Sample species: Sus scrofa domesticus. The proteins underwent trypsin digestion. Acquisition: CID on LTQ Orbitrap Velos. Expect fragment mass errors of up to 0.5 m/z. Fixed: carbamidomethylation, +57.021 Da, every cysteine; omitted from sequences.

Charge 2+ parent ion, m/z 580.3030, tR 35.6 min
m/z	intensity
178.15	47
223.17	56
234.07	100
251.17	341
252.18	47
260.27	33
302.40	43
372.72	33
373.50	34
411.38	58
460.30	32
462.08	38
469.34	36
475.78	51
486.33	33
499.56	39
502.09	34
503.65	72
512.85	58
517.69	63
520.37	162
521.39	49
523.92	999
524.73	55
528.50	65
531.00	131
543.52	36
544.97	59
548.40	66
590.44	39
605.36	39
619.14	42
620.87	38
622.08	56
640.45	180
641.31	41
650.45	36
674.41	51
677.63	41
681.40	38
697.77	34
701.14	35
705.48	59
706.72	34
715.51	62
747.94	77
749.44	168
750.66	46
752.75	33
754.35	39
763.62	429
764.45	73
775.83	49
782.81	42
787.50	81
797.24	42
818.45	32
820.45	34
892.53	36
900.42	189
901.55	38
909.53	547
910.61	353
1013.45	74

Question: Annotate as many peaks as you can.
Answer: a2 at 223.17, b2-NH3 at 234.07, b2 at 251.17, y2 at 260.27, y3 at 373.50, b3 at 411.38, y4 at 520.37, y4 iso1 at 521.39, y8^2+ at 523.92, b5 at 640.45, b5 iso1 at 641.31, y6 at 749.44, b6 at 787.50, y7-NH3 at 892.53, b7 at 900.42, b7 iso1 at 901.55, y7 at 909.53, y7 iso1 at 910.61, b8 at 1013.45

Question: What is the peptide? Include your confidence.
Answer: {"IHCNDFLIK": "highly likely"}